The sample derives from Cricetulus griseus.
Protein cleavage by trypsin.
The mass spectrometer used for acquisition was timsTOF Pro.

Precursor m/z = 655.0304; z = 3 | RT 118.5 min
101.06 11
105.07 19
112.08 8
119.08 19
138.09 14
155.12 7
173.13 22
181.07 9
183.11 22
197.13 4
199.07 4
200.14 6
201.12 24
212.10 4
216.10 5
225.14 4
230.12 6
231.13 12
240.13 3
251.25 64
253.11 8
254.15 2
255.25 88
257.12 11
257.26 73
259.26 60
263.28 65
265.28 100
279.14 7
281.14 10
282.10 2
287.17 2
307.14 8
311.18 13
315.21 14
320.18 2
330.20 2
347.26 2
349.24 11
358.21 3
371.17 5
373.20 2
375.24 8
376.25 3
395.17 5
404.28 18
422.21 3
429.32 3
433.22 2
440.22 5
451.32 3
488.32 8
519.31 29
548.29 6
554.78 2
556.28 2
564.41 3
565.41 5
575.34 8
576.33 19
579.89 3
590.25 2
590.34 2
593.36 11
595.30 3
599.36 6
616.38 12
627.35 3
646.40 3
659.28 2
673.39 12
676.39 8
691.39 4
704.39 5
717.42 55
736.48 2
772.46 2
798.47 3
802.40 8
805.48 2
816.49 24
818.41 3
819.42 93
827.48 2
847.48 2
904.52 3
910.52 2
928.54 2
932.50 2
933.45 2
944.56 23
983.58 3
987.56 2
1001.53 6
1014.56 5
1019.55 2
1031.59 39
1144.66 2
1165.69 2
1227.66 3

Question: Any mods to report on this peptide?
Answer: Yes. The peptide carries the following: a TMTpro tag on the N-terminus.

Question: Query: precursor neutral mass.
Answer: That works out to 1962.069 Da: (m/z − 1.00728) × 3.

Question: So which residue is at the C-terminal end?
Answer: Arginine, i.e. R.

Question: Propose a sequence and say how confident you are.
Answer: (+304.21)-VDGQDISQVTQISLR
Estimated confidence: 0.99
Could also be: none in contention

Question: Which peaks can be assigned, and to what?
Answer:
- 358.21: y3-NH3
- 375.24: y3
- 404.28: b1
- 488.32: y4
- 519.31: b2
- 576.33: b3
- 599.36: y5-NH3
- 616.38: y5
- 676.39: a4
- 704.39: b4
- 717.42: y6
- 798.47: y7-H2O
- 802.40: b5-NH3
- 816.49: y7
- 819.42: b5
- 932.50: b6
- 944.56: y8
- 1001.53: b7-H2O
- 1014.56: y9-NH3
- 1031.59: y9
- 1144.66: y10

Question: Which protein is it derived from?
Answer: ATP-binding cassette sub-family B member 6 (Abcb6, A0A8C2MSI1), residues 649 to 663 (other genes whose proteins hold it: 1).

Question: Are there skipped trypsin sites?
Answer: No missed sites.

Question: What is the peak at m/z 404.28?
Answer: The m/z 404.28 peak is b1, meaning the first residue (V), charge 1+.